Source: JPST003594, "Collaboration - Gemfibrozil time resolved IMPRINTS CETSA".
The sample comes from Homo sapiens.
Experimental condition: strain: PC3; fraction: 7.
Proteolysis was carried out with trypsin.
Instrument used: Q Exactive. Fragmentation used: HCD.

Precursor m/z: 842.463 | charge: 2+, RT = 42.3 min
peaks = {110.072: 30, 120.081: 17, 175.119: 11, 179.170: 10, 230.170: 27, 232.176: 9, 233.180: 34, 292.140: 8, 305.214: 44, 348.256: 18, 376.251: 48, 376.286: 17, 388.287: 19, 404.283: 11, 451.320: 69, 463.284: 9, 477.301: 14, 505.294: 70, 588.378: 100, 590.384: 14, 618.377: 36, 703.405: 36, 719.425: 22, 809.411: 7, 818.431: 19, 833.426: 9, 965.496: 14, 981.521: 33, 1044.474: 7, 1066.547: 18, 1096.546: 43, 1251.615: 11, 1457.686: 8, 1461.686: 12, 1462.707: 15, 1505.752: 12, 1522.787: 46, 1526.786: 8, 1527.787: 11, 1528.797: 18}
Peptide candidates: {"(tmtpro)-AEITFDDHK(tmtpro)": "99%"}
Elemental formula: C63[13C]14H120N14[15N]4O23
Calculated monoisotopic mass: 1682.9125 Da
Share of listed intensity explained: 67%
Organism: Homo sapiens
Precursor neutral mass: 1682.911 Da
Residues whose order the peaks leave open: none
Ions assigned: H immonium (110.072), F immonium (120.081), intact tag (305.214), a1 (348.256), b1 (376.251), y1 (451.320), a2 (477.301), b2 (505.294), y2 (588.378), a3 (590.384), b3 (618.377), y3 (703.405), b4 (719.425), y4 (818.431), y5 (965.496), b6 (981.521), y6 (1066.547), b7 (1096.546)